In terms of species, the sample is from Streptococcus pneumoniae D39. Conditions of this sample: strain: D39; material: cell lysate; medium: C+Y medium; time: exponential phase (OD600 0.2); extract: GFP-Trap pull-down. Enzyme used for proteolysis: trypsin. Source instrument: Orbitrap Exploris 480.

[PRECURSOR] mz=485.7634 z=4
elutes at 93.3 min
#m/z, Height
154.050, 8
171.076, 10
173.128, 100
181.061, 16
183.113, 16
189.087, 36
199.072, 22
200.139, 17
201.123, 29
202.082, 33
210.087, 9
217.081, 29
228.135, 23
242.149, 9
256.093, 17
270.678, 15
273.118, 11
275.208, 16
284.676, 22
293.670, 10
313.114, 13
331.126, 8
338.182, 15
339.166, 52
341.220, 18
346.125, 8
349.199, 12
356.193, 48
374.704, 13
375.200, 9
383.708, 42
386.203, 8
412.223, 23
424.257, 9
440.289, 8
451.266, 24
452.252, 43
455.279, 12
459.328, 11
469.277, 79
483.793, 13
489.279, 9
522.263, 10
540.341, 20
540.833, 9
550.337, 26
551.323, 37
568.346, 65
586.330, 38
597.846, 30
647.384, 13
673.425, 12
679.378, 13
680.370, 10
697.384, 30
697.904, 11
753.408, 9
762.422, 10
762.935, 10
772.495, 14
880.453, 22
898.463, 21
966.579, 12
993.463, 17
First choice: TVSEETVDLGHVVDAIKK, very strong
Modifications: none
Chemical formula: C84H142N22O30
Intensity explained: 25%
Protein's organism: Streptococcus pneumoniae
Residues whose order the peaks leave open: T1-V2, S3-E4, V13-D14, A15-I16
Identified fragments: 173.128: a2, 183.113: b2-H2O, 201.123: b2, 275.208: y2, 346.125: int. SEE, 455.279: y8(2+), 459.328: y4, 483.793: y9(2+), 540.341: y10(2+), 597.846: y11(2+), 647.384: y12(2+), 673.425: y6, 697.904: y13(2+), 753.408: y14-H2O(2+), 762.422: y14(2+), 772.495: y7, 966.579: y9